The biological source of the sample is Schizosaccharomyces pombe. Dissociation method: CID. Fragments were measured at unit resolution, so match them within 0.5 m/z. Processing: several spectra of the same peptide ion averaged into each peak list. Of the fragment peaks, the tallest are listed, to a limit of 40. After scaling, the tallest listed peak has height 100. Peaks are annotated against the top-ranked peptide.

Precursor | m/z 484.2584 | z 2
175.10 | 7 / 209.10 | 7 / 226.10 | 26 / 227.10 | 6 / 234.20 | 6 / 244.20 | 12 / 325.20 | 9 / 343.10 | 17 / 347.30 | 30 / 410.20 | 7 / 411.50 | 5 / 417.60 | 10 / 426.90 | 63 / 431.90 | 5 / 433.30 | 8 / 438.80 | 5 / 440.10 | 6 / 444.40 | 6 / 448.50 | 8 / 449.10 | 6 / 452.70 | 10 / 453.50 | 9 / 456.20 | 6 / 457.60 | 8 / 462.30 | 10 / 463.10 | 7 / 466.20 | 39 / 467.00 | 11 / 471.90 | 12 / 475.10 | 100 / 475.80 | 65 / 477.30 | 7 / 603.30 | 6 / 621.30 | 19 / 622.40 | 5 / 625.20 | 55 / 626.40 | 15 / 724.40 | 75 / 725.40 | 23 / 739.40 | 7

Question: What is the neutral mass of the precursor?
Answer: Take the m/z, subtract 1.00728, multiply what remains by 2, and you get 966.502 Da.

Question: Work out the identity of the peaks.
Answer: 226.10 b2-H2O, 234.20 y2, 244.20 b2, 325.20 b3-H2O, 343.10 b3, 347.30 y3, 426.90 y7^2, 444.40 y4-H2O, 462.30 y4, 475.10 p-H2O^2, 603.30 b5-H2O, 621.30 b5, 622.40 b5 M+1, 625.20 y5, 724.40 y6, 725.40 y6 M+1

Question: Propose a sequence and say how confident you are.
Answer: DKVYDISK, 99%

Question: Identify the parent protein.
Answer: Probable cytochrome b5 2 (oca8, Q9USM6), residues 26 to 33.